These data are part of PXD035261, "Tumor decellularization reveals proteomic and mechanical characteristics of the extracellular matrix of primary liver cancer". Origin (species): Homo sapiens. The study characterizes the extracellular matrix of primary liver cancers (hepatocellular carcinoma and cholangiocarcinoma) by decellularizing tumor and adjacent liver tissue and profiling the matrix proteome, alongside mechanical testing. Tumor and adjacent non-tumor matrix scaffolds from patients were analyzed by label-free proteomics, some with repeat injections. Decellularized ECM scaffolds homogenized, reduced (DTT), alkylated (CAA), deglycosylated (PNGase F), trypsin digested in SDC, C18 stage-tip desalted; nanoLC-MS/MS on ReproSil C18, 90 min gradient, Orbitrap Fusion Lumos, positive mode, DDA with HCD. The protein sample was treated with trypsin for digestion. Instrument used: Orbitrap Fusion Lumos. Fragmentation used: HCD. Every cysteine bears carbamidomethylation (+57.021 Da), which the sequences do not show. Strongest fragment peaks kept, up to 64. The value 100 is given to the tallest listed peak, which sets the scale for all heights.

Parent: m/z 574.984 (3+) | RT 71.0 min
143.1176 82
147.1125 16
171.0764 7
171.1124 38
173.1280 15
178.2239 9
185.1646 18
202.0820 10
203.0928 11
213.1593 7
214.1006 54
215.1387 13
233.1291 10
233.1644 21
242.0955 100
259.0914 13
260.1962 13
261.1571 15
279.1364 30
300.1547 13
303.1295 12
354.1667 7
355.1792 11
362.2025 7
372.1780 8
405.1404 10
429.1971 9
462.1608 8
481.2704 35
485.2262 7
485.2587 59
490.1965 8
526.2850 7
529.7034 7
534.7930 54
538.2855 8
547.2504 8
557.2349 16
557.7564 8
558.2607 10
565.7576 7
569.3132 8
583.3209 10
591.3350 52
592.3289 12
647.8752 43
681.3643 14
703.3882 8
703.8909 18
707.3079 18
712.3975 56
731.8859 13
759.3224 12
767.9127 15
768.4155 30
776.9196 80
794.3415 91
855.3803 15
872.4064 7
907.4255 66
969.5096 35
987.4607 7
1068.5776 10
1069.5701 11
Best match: GLEQ[Deamidated]LLVGGSHLKENK 99%
Elemental formula: C75H127N21O25
Share of listed intensity explained: 47%
Protein match: Collagen alpha-1(VI) chain (COL6A1, P12109)
Matched peaks: {"147.11": "y(1)", "261.16": "y(2)", "969.51": "y(9)", "485.26": "y(9)++", "1068.58": "y(10)", "534.79": "y(10)++", "591.34": "y(11)++", "647.88": "y(12)++", "712.40": "y(13)++", "776.92": "y(14)++", "171.11": "b(2)", "300.15": "b(3)", "429.20": "b(4)", "703.39": "y(13)-H2O++", "703.89": "y(13)-NH3++", "767.91": "y(14)-H2O++", "143.12": "a(2)", "569.31": "parent-NH3+++", "185.16": "LV-CO internal", "202.08": "GGS internal", "213.16": "LV internal", "259.09": "EQ[Deamidated] internal", "354.17": "LEQ[Deamidated]-H2O internal", "372.18": "LEQ[Deamidated] internal"}